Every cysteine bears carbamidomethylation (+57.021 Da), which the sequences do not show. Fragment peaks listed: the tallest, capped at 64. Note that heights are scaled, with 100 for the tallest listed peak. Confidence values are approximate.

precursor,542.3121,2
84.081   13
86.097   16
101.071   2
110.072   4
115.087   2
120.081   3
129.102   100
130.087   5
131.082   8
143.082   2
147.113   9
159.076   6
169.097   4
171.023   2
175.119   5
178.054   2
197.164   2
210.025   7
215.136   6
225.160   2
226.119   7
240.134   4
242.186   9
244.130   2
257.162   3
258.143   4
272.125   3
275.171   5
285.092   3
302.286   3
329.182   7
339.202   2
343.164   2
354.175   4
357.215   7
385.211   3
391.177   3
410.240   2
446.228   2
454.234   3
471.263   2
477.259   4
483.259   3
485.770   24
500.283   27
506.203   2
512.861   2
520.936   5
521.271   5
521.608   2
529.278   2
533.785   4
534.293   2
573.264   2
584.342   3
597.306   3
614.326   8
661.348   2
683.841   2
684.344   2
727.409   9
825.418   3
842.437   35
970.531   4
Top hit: IKDLNPQQK, probability 99%
Modified residues: none | Formula: C47H82N14O15 | Monoisotopic mass: 1082.6084 Da | Bonds covered: 7 of 8 | Protein: Uncharacterized protein (Esi_0020_0174, D8LI04) | Position in protein: 110-118 | Protein's organism: Ectocarpus siliculosus
Annotated peaks:
y1 +K 147.113
y2 +Q 275.171
y4 +PQ 500.283
y5 +N 614.326
y6 +L 727.409
y7 +D 842.437
y8 +K 970.531
y8(2+) 485.770
b2 +IK 242.186
b3 +D 357.215
b5 +LN 584.342
y1-18 129.102
y1-17 130.087
y2-18 257.162
y2-17 258.143
y4-17 483.259
y7-17 825.418
y8-17(2+) 477.259
b2-17 225.160
b3-18 339.202
internal PQ 226.119
internal KD 244.130
internal DLN 343.164
internal PQQ 354.175
imm K-17 84.081
imm L/I 86.097
imm Q 101.071

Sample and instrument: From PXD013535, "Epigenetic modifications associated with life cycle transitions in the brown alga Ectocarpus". The material is from Ectocarpus siliculosus. Protease used: trypsin. Instrument used: Q Exactive HF-X. Fragmentation used: HCD.